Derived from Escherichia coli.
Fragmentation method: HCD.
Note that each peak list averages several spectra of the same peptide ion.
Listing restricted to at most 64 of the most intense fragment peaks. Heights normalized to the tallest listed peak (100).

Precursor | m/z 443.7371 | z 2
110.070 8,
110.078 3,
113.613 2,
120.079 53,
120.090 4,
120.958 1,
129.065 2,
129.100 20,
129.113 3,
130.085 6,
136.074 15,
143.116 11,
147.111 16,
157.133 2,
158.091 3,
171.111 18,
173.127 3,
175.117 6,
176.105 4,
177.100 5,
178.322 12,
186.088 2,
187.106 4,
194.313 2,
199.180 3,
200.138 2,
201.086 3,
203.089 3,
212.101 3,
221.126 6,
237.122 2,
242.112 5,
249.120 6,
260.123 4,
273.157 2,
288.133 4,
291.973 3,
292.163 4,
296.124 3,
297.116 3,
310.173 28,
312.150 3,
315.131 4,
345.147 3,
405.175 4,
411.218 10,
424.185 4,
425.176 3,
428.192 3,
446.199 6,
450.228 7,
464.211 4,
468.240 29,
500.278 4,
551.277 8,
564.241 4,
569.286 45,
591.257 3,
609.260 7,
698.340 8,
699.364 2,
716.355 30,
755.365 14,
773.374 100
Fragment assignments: y1 = 147.111 | y2 = 310.173 | y3 = 411.218 | y4 = 468.240 | y5 = 569.286 | y6 = 716.355 | y7 = 773.374 | b2 = 171.111 | y1-H2O = 129.100 | y1-NH3 = 130.085 | y2-H2O = 292.163 | y4-H2O = 450.228 | y5-H2O = 551.277 | y6-H2O = 698.340 | y7-H2O = 755.365 | a2 = 143.116 | int(FT-CO) = 221.126 | int(TGT-H2O) = 242.112 | int(FT) = 249.120 | int(TGT) = 260.123 | imm(F) = 120.079 | imm(Y) = 136.074
Sequence: LGFTGTYK
ID confidence: 0.99
Modifications: none | Molecular formula: C42H63N9O12 | Theoretical neutral mass: 885.4596 Da | Explained intensity: 75% | Backbone bonds with an ion: 7 of 7 | Protein: Purine nucleoside phosphorylase DeoD-type (deoD, P0ABP8) | Protein positions: 47-54 | Species: Escherichia coli